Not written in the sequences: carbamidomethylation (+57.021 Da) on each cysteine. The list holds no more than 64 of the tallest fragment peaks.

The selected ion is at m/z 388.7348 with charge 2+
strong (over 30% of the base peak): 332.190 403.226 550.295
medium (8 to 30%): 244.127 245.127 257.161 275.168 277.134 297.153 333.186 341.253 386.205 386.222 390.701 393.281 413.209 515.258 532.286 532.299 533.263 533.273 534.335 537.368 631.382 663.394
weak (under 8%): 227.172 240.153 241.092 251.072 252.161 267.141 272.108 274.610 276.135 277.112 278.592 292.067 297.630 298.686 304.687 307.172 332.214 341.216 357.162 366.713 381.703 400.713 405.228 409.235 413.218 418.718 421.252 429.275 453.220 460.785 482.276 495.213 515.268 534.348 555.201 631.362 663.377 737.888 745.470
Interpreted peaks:
mz,ion
275.168,y2 +KQ
332.190,y3 +G
403.226,y4 +A
550.295,y5 +F
663.377,y6 +I
227.172,b2 +LI
386.205,y4-NH3
533.273,y5-NH3
267.141,y5-NH3++
Shortlist:
1. LIFAGKQ (0.99)
Modified residues: none
Chemical formula: C37H61N9O9
Mass error: -5.4 ppm
Observed mass: 775.455 Da

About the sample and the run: Protein cleavage by trypsin. Tandem mass spectra were obtained on timsTOF SCP.